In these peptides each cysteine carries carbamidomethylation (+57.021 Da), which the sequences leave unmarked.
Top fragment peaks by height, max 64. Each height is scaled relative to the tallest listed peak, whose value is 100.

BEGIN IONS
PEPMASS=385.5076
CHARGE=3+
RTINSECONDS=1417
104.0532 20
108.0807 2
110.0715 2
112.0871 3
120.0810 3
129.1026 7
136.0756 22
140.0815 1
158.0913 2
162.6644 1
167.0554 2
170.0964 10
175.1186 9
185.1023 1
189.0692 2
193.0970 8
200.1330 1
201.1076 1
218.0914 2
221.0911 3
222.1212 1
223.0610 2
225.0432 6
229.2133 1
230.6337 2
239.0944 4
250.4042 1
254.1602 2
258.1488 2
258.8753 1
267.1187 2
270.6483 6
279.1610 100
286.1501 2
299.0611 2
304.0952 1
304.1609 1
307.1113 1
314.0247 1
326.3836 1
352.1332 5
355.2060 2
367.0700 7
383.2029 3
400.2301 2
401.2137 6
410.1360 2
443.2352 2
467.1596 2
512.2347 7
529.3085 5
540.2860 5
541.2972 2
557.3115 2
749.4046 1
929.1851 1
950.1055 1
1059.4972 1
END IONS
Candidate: MGYMDPRER
Reliability: 0.99
Could also be: none in contention
Calculated mass: 1153.5008 Da; Backbone bonds with an ion: 7 of 8; From protein: Splicing factor, proline- and glutamine-rich (SFPQ, P23246); Residues: 600-608; Organism: Homo sapiens; Observed mass: 1153.501 Da
Interpreted peaks: [(175.1186, "y1"), (304.1609, "y2"), (230.6337, "y3 2+"), (557.3115, "y4"), (279.1610, "y4 2+"), (512.2347, "y8 2+"), (189.0692, "b2"), (352.1332, "b3"), (158.0913, "y1-NH3"), (286.1501, "y2-H2O"), (443.2352, "y3-NH3"), (222.1212, "y3-NH3 2+"), (540.2860, "y4-NH3"), (270.6483, "y4-NH3 2+"), (193.0970, "internal GY-CO"), (221.0911, "internal GY"), (254.1602, "internal PR"), (383.2029, "internal PRE"), (410.1360, "internal YMD"), (467.1596, "internal GYMD"), (104.0532, "Imm-M"), (112.0871, "Imm-R-NH3"), (136.0756, "Imm-Y")]

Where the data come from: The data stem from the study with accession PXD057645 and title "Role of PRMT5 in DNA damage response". The specimen is from Homo sapiens. The study examines PRMT5, a symmetric arginine dimethyltransferase, and its interacting nuclear and mitochondrial proteins in human cells, and evaluates arginine methylation of these partners. Cleavage enzyme: trypsin. Mass spectrometer: Orbitrap Exploris 240. Fragmentation method: HCD.